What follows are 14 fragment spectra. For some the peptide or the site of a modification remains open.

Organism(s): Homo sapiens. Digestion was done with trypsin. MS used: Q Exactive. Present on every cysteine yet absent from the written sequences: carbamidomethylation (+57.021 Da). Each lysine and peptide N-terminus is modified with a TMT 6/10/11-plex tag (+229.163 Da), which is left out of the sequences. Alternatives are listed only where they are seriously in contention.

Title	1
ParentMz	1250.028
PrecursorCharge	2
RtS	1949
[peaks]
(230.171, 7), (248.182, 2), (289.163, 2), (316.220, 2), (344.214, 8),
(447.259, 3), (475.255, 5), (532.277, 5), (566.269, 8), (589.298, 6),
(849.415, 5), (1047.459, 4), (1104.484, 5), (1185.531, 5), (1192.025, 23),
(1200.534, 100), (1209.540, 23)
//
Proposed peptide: NMGGPYGGGNYGPGGSGGS[Phospho]GGYGGR
Posterior probability: 50%
Also possible: NMGGPYGGGNYGPGGS[Phospho]GGSGGYGGR 35%
Interpreted peaks for the leading candidate: {"cleaved tag": 230.171, "y3": 289.163, "a1": 316.220, "b1": 344.214, "a2": 447.259, "b2": 475.255, "b3": 532.277, "y6": 566.269, "b4": 589.298, "b6": 849.415, "y13-H3PO4": 1047.459, "y14-H3PO4": 1104.484}

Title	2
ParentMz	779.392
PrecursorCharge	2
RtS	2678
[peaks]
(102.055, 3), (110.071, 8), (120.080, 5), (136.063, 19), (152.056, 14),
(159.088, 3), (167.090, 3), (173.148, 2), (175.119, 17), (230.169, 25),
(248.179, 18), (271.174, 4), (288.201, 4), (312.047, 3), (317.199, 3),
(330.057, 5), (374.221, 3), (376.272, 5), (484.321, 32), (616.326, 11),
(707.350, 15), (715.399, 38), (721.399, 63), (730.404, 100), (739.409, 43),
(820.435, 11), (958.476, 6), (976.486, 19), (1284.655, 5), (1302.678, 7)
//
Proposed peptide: SGFGEISS[Phospho]PVIR
Posterior probability: 90%
Also possible: SGFGEIS[Phospho]SPVIR 10%
Share of listed intensity explained: 49% | Bonds covered: 7 of 11 | Stretches of unproven order: F3-E5, S7-S8, P9-V10
Interpreted peaks for the leading candidate: {"immonium E": 102.055, "immonium F": 120.080, "y1": 175.119, "cleaved tag": 230.169, "y2-NH3": 271.174, "y2": 288.201, "b1": 317.199, "b2": 374.221, "y4": 484.321, "b5": 707.350, "precursor-H3PO4++": 730.404, "b6": 820.435, "b8-H3PO4": 976.486}

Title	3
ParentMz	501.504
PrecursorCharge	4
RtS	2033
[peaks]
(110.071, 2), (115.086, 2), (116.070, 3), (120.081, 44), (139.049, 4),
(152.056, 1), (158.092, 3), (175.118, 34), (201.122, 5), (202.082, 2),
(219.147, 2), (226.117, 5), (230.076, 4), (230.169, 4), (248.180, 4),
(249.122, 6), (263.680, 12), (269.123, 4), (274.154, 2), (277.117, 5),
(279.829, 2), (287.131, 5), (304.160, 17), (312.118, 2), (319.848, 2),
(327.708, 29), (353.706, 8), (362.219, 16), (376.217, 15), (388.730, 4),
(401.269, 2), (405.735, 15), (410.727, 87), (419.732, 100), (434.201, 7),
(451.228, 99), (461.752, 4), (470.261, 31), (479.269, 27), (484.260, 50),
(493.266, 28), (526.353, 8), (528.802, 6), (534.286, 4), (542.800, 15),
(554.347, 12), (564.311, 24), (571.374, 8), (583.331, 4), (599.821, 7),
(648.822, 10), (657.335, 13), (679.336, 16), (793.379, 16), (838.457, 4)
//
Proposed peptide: AM[Oxidation]GIMNSFLNDIFER
Posterior probability: 55%
Also possible: AMGIM[Oxidation]NSFLNDIFER 35%
Interpreted peaks for the leading candidate: {"immonium F": 120.081, "y1-NH3": 158.092, "y1": 175.118, "y3++": 226.117, "cleaved tag": 230.169, "y2-NH3": 287.131, "y2": 304.160, "y3-NH3": 434.201, "y3": 451.228, "b4-CH4SO": 554.347, "y4": 564.311, "y5": 679.336, "y6": 793.379}

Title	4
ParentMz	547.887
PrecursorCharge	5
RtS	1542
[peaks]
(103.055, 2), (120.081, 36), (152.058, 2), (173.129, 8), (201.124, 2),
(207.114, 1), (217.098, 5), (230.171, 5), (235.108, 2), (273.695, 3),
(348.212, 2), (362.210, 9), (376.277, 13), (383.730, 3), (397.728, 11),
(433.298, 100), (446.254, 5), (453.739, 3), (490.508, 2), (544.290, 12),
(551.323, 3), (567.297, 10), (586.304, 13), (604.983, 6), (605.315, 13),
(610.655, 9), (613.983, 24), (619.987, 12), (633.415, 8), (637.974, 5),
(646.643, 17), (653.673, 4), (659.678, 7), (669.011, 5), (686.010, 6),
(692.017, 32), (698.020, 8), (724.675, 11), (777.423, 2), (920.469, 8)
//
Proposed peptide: HRAEAPPLEREDS[Phospho]GTFSLGK
Posterior probability: 65%
Also possible: HRAEAPPLEREDSGT[Phospho]FSLGK 25%
Interpreted peaks for the leading candidate: {"immonium F": 120.081, "internal-SL-CO": 173.129, "internal-SL": 201.124, "internal-FS-CO": 207.114, "internal-FS-H2O": 217.098, "cleaved tag": 230.171, "internal-FS": 235.108, "y3++": 273.695, "b4++": 362.210, "y1": 376.277, "b5++": 397.728, "y2": 433.298, "b6++": 446.254, "b12+++": 544.290, "b8++": 551.323, "y4": 633.415, "b5-NH3": 777.423}

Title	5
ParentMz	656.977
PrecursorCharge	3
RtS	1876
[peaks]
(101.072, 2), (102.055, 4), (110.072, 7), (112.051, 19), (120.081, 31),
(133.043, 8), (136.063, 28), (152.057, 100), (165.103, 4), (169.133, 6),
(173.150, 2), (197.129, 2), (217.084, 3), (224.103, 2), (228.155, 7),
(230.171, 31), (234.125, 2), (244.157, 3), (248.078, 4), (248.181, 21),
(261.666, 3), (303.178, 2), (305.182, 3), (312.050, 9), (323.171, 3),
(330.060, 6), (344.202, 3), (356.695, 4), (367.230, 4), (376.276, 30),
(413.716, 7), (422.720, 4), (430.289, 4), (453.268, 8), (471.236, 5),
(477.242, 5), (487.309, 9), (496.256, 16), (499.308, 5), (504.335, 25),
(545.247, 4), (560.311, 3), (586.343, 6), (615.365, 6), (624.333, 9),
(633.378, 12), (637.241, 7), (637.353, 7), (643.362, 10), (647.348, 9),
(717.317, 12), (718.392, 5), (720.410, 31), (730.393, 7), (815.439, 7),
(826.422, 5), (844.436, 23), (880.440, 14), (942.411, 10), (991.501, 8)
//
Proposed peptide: SLS[Phospho]SGSNFCSEQK
Posterior probability: 60%
Also possible: SLSS[Phospho]GSNFCSEQK 25%; SLSSGS[Phospho]NFCSEQK 5%; S[Phospho]LSSGSNFCSEQK 5%
Interpreted peaks for the leading candidate: {"immonium Q": 101.072, "immonium E": 102.055, "immonium F": 120.081, "immonium C(cam)": 133.043, "cleaved tag": 230.171, "y2-NH3++": 244.157, "y1": 376.276, "b2": 430.289, "y2-NH3": 487.309, "b3-H3PO4": 499.308, "y2": 504.335, "b4-H3PO4": 586.343, "y3-H2O": 615.365, "y3": 633.378, "b5-H3PO4": 643.362, "y4": 720.410, "b6-H3PO4": 730.393, "b7-H3PO4": 844.436, "y5": 880.440, "b7": 942.411, "b8-H3PO4": 991.501}

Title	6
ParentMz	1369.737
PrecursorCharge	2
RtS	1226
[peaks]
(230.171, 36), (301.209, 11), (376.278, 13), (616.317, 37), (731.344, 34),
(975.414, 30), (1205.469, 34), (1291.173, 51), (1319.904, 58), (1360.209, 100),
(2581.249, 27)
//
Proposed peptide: AAEDDEDDDVDTKKQK
Posterior probability: 90%
Share of listed intensity explained: 59% | Bonds covered: 7 of 15 | Stretches of unproven order: A2-D4, E6-D7, V10-D11, T12-Q15
Interpreted peaks: {"cleaved tag": 230.171, "b1": 301.209, "y1": 376.278, "b4": 616.317, "b5": 731.344, "b7": 975.414, "b9": 1205.469, "y5": 1319.904}

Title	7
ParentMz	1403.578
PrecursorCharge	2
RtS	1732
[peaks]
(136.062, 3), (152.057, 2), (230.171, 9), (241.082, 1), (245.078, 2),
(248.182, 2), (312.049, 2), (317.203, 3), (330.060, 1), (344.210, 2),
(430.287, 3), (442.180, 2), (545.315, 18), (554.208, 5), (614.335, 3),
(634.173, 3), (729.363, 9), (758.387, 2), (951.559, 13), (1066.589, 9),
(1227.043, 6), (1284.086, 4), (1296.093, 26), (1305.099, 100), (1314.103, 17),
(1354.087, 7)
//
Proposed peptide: SLDS[Phospho]DES[Phospho]EDEEDDYQQKR
Posterior probability: 90%
Share of listed intensity explained: 26% | Bonds covered: 5 of 17 | Stretches of unproven order: S4-D12, Y14-R18
Interpreted peaks: {"cleaved tag": 230.171, "b1": 317.203, "b2": 430.287, "b3": 545.315, "b4-H3PO4": 614.335, "b5-H3PO4": 729.363, "y5": 951.559, "y6": 1066.589}

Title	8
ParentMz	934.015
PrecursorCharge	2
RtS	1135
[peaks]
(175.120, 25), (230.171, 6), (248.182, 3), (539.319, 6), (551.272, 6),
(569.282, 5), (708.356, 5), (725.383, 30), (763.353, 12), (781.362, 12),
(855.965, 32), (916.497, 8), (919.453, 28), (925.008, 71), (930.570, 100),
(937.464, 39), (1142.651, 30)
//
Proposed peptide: VKEDPDGEHARR
Posterior probability: 90%
Share of listed intensity explained: 81% | Bonds covered: 4 of 11 | Stretches of unproven order: V1-D4, P5-D6, G7-E8, H9-R11
Interpreted peaks: {"y1": 175.120, "cleaved tag": 230.171, "y4": 539.319, "y6-NH3": 708.356, "y6": 725.383, "y8-H2O": 919.453, "precursor-H2O++": 925.008, "b4": 930.570, "y8": 937.464, "b6": 1142.651}

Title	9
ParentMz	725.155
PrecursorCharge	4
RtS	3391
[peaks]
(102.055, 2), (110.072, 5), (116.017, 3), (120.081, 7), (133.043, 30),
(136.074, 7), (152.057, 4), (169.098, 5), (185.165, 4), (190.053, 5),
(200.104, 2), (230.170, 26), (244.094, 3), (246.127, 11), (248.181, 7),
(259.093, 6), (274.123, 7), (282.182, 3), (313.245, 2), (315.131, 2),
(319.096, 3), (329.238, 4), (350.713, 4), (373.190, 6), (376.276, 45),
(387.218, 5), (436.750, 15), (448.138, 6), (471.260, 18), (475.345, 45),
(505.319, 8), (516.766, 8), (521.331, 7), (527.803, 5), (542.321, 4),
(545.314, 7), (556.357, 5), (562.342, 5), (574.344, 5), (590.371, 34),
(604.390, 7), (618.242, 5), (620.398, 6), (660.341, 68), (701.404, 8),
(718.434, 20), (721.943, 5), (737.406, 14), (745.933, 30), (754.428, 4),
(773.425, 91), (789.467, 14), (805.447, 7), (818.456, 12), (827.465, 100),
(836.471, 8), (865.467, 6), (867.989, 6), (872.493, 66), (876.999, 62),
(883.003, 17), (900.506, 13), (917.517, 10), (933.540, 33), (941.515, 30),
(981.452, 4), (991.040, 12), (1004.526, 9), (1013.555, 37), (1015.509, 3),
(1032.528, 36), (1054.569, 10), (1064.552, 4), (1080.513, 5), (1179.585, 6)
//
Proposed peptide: VTDDLVCLVYKTDQAQDVK
Posterior probability: 99%
Share of listed intensity explained: 76% | Bonds covered: 16 of 18 | Stretches of unproven order: T2-D3, T12-D13
Interpreted peaks: {"immonium C(cam)": 133.043, "immonium Y": 136.074, "internal-QA": 200.104, "cleaved tag": 230.170, "internal-DQ": 244.094, "internal-CL-CO": 246.127, "internal-CL": 274.123, "internal-DQA": 315.131, "b1": 329.238, "y4-H2O++": 350.713, "internal-LVC": 373.190, "y1": 376.276, "y2": 475.345, "internal-YK": 521.331, "b3": 545.314, "internal-KTD": 574.344, "y3": 590.371, "internal-VYK": 620.398, "b4": 660.341, "y4-NH3": 701.404, "y4": 718.434, "internal-YKTD": 737.406, "y9++": 745.933, "b5": 773.425, "y5": 789.467, "y10-H2O++": 818.456, "y10++": 827.465, "y11-H2O++": 867.989, "b6": 872.493, "y11++": 876.999, "b11++": 883.003, "y6-NH3": 900.506, "b13++": 991.040, "a7": 1004.526, "y13++": 1013.555, "b7": 1032.528, "y14-NH3++": 1054.569}

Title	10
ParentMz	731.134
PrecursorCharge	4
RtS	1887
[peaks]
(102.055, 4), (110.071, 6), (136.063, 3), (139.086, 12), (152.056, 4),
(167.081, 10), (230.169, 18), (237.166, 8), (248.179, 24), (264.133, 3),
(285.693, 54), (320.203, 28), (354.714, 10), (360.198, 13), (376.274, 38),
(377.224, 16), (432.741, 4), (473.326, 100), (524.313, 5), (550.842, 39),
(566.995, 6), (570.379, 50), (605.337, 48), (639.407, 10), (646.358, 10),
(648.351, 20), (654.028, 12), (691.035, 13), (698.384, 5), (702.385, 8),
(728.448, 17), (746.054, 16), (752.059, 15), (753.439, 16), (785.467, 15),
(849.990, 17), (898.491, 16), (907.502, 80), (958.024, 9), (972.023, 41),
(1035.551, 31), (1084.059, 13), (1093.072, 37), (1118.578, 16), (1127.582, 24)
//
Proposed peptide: RLKEDILENEDEQNS[Phospho]PPK
Posterior probability: 99%
Share of listed intensity explained: 76% | Bonds covered: 11 of 17 | Stretches of unproven order: R1-D5, I6-E8
Interpreted peaks: {"immonium E": 102.055, "cleaved tag": 230.169, "y2++": 237.166, "y3++": 285.693, "y4-H3PO4++": 320.203, "y1": 376.274, "y5-H3PO4++": 377.224, "y2": 473.326, "b5++": 550.842, "b10+++": 566.995, "y3": 570.379, "b11+++": 605.337, "b12+++": 648.351, "b13+++": 691.035, "b8++": 728.448, "y5-H3PO4": 753.439, "b9++": 785.467, "b10++": 849.990, "b11-H2O++": 898.491, "b11++": 907.502, "b12++": 972.023, "b14-H2O++": 1084.059, "b14++": 1093.072, "b15-H3PO4++": 1127.582}

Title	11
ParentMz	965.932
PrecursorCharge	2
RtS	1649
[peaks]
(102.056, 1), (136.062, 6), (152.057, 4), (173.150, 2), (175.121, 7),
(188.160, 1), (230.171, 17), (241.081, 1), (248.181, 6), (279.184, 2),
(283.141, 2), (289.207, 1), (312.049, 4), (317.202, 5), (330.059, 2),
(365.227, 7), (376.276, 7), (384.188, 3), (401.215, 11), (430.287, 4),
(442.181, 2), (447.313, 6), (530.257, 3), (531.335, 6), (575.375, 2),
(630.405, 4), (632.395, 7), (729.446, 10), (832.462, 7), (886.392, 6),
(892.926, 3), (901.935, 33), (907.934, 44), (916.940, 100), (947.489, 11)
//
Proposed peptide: SLTVSDDAES[Phospho]SEPER
Posterior probability: 55%
Also possible: SLTVSDDAESS[Phospho]EPER 45%
Interpreted peaks for the leading candidate: {"immonium E": 102.056, "y1": 175.121, "cleaved tag": 230.171, "a1": 289.207, "b1": 317.202, "y3-NH3": 384.188, "y3": 401.215, "b2": 430.287, "y4": 530.257, "b3": 531.335, "b4": 630.405, "b6": 832.462, "y8-H3PO4": 886.392, "precursor-H3PO4++": 916.940, "b7": 947.489}

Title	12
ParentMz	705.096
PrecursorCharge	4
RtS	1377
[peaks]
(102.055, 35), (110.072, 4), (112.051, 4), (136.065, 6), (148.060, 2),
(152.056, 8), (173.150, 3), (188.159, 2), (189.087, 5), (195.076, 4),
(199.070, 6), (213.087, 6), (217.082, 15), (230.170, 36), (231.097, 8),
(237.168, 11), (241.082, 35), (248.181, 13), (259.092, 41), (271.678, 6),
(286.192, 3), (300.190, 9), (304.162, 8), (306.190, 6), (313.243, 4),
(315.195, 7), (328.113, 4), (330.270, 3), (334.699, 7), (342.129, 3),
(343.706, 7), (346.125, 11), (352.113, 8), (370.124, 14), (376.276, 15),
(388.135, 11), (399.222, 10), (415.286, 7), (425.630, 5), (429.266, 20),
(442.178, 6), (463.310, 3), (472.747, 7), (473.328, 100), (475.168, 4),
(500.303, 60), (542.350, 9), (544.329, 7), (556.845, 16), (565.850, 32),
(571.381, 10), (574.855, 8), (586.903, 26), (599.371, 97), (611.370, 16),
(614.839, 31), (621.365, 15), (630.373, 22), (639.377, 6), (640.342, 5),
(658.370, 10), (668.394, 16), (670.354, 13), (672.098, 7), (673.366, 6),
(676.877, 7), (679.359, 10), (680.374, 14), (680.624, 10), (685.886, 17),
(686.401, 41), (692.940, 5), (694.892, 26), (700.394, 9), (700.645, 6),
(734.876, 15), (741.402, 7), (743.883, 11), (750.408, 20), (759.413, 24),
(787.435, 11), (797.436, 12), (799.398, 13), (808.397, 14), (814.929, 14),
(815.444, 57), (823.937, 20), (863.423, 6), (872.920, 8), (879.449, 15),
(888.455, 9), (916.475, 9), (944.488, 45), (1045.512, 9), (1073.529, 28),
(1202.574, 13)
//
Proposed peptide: AQAVSEEEEEEEGKSSS[Phospho]PK
Posterior probability: 98%
Share of listed intensity explained: 71% | Bonds covered: 13 of 18 | Stretches of unproven order: A1-Q2, G13-S17
Interpreted peaks: {"immonium E": 102.055, "internal-SE-CO": 189.087, "internal-SE-H2O": 199.070, "internal-SE": 217.082, "cleaved tag": 230.170, "internal-EE-CO": 231.097, "y2++": 237.168, "internal-EE-H2O": 241.082, "internal-EE": 259.092, "y3-H3PO4++": 271.678, "y4-H3PO4++": 315.195, "internal-SEE-H2O": 328.113, "internal-SEE": 346.125, "internal-EEE-H2O": 370.124, "y1": 376.276, "internal-EEE": 388.135, "internal-GK": 415.286, "b2": 429.266, "y2": 473.328, "internal-SEEE": 475.168, "b3": 500.303, "y3-H3PO4": 542.350, "internal-EGK": 544.329, "y7-H3PO4++": 565.850, "b4": 599.371, "y7++": 614.839, "y8-H3PO4++": 630.373, "b5-H2O": 668.394, "y8-H2O++": 670.354, "internal-EEGK": 673.366, "y8++": 679.359, "b5": 686.401, "y9-H3PO4++": 694.892, "y9-H2O++": 734.876, "y9++": 743.883, "y10-H3PO4++": 759.413, "b6-H2O": 797.436, "y10-H2O++": 799.398, "y10++": 808.397, "b6": 815.444, "y11-H3PO4++": 823.937, "y11++": 872.920, "y12-H3PO4++": 888.455, "b7": 944.488, "b8": 1073.529, "b9": 1202.574}

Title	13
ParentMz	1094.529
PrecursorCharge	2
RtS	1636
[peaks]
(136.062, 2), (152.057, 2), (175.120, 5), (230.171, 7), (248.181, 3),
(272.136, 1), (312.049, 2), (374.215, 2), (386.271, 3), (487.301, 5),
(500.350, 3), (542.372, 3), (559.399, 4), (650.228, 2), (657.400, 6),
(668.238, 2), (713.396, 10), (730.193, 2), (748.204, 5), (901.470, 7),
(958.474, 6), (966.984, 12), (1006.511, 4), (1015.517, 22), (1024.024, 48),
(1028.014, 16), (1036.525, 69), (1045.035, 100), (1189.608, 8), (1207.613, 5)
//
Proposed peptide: RRDEDMLYS[Phospho]PELAQR
Posterior probability: 99%
Share of listed intensity explained: 17% | Bonds covered: 8 of 14 | Stretches of unproven order: E4-D5, M6-S9, P10-E11, A13-Q14
Interpreted peaks: {"y1": 175.120, "cleaved tag": 230.171, "y3": 374.215, "b1": 386.271, "y4": 487.301, "b2": 542.372, "b3": 657.400, "y6": 713.396, "b5": 901.470, "b14-H3PO4++": 958.474, "y10-H3PO4": 1189.608}

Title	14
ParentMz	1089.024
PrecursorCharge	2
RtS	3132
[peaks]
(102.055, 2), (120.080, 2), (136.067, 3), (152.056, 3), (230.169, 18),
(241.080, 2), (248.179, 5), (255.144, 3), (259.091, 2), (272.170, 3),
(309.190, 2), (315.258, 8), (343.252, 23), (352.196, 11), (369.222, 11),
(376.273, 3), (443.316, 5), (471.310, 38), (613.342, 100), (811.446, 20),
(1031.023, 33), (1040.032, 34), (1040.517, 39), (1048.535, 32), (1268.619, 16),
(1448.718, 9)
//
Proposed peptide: LQPSSS[Phospho]PENSLDPFPPR
Posterior probability: 75%
Also possible: LQPS[Phospho]SSPENSLDPFPPR 10%; LQPSS[Phospho]SPENSLDPFPPR 5%
Interpreted peaks for the leading candidate: {"immonium E": 102.055, "immonium F": 120.080, "cleaved tag": 230.169, "y2-NH3": 255.144, "y2": 272.170, "a1": 315.258, "b1": 343.252, "y3-NH3": 352.196, "y3": 369.222, "a2": 443.316, "b2": 471.310, "y5": 613.342, "b6-H3PO4": 811.446, "precursor-H3PO4++": 1040.032, "y11": 1268.619}